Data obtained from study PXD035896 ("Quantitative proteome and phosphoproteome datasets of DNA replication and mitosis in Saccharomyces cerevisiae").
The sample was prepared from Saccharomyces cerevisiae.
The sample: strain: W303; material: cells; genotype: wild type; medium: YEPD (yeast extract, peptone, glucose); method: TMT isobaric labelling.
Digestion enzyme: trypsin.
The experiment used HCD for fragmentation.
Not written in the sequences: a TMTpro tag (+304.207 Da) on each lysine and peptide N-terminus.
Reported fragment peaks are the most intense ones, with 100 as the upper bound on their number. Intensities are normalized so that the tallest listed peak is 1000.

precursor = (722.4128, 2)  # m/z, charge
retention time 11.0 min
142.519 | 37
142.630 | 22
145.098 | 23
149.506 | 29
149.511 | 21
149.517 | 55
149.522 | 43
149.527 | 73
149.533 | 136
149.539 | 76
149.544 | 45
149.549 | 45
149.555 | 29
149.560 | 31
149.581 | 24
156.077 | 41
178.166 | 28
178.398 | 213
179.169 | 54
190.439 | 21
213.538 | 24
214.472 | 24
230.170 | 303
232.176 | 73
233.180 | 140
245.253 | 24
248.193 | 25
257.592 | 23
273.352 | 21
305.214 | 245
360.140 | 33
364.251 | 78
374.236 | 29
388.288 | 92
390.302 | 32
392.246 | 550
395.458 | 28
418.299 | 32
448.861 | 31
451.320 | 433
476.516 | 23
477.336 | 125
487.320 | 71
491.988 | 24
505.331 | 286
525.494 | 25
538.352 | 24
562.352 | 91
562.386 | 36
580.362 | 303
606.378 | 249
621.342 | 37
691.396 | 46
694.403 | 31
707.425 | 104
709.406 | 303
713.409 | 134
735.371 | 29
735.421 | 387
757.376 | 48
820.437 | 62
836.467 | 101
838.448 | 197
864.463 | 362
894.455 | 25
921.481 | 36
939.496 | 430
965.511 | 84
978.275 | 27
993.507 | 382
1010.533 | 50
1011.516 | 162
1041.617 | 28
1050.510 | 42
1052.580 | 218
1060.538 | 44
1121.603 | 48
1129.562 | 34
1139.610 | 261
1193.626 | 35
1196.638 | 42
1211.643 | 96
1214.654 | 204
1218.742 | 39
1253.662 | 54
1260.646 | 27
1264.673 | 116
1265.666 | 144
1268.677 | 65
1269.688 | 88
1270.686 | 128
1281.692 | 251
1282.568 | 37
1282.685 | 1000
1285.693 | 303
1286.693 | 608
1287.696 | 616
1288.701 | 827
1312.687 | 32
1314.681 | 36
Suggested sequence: SITEEEK
Estimated probability: 0.50
Also possible: SLTEEEK [0.50]
The sequence fits with Ile and with Leu.
Peak assignments for the first candidate:
451.320  y1
580.362  y2
709.406  y3
838.448  y4
939.496  y5
1052.580  y6
392.246  b1
505.331  b2
606.378  b3
735.421  b4
864.463  b5
993.507  b6
562.352  y2-18
691.396  y3-18
820.437  y4-18
921.481  y5-18
487.320  b2-18
364.251  a1
477.336  a2
707.425  a4
836.467  a5
965.511  a6
713.409  precursor-18^2
360.140  TEE internal
305.214  cleaved tag